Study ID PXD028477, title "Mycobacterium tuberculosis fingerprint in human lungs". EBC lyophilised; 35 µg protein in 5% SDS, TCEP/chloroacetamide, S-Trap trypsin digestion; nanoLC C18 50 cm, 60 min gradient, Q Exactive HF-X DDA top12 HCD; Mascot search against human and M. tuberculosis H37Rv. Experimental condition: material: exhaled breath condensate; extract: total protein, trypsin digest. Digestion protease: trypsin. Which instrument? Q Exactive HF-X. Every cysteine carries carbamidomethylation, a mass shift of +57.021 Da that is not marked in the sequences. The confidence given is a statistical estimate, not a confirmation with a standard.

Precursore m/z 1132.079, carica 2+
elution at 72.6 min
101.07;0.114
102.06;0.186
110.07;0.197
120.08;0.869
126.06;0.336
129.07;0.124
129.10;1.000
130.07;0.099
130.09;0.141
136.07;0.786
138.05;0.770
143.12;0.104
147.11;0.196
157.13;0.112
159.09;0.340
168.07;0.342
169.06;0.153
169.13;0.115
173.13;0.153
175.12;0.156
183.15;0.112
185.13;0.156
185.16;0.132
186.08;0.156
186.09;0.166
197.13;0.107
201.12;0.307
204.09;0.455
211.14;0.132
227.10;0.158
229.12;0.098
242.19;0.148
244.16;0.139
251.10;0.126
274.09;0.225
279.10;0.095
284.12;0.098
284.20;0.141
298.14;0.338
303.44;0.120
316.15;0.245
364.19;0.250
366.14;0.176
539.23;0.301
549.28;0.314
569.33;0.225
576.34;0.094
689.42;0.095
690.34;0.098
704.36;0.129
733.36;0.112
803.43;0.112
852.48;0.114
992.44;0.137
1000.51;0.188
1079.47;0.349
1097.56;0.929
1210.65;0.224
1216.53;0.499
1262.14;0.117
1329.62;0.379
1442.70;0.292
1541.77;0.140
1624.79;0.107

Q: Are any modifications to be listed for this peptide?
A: Modifications to report: none.

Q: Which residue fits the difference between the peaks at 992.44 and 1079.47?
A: A gap of 87.03 fits serine (S), residue mass 87.03.

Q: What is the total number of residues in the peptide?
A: Residue count: 21.

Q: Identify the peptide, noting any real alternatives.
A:
1. SLYVSATVILHSGSDMVQAER (confidence 0.99)

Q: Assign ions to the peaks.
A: y1 (175.12); y6 (733.36); y9 (992.44); y10 (1079.47); y11 (1216.53); y12 (1329.62); y13 (1442.70); y14 (1541.77); b2 (201.12); b3 (364.19); y15-H2O (1624.79); b7-H2O (704.36); b8-H2O (803.43); a2 (173.13); imm(Q) (101.07); imm(E) (102.06); imm(H) (110.07); imm(Y) (136.07)

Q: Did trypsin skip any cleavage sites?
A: None were missed.